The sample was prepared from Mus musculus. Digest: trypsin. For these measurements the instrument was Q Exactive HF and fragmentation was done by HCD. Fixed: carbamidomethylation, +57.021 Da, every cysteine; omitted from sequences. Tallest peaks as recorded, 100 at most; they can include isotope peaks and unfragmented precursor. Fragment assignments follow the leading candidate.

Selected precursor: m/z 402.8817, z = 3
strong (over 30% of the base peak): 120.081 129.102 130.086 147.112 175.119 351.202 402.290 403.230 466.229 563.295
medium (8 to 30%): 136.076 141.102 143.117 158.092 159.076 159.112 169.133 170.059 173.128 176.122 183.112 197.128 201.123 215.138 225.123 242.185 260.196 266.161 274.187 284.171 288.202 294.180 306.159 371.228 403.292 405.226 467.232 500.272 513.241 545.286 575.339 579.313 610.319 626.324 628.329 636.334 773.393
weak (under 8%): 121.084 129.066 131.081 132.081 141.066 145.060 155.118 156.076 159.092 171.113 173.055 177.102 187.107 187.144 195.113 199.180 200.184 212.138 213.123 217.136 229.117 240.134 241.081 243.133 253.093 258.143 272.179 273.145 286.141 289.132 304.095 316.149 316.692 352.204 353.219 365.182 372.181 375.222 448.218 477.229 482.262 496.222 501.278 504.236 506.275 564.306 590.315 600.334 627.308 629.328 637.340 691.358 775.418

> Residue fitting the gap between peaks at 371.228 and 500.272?
Delta = 129.044; match: glutamate (E) (residue mass 129.043).

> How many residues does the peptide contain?
Peptide length = 11 residues.

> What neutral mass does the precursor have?
1205.623 Da, where the mass equals 3 times (m/z − 1.00728).

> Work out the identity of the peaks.
120.081 is imm F, 121.084 is imm F isotope, 129.102 is y1-H2O, 130.086 is y1-NH3, 147.112 is y1, 242.185 is b2, 286.141 is int. GLD, 294.180 is y2, 351.202 is y3, 352.204 is y3 isotope, 353.219 is b3-H2O, 371.228 is b3, 448.218 is y4-H2O, 466.229 is y4, 467.232 is y4 isotope, 482.262 is b4-H2O, 500.272 is b4, 501.278 is b4 isotope, 579.313 is y5, 600.334 is a6, 610.319 is b6-H2O, 628.329 is b6, 629.328 is b6 isotope, 636.334 is y6, 637.340 is y6 isotope

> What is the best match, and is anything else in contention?
KLEEAGLDGFK (99%)

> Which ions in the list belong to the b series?
b2, b3, b4 and b6.

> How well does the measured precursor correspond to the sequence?
The theoretical m/z is 402.8837, which gives an error of -4.9 ppm.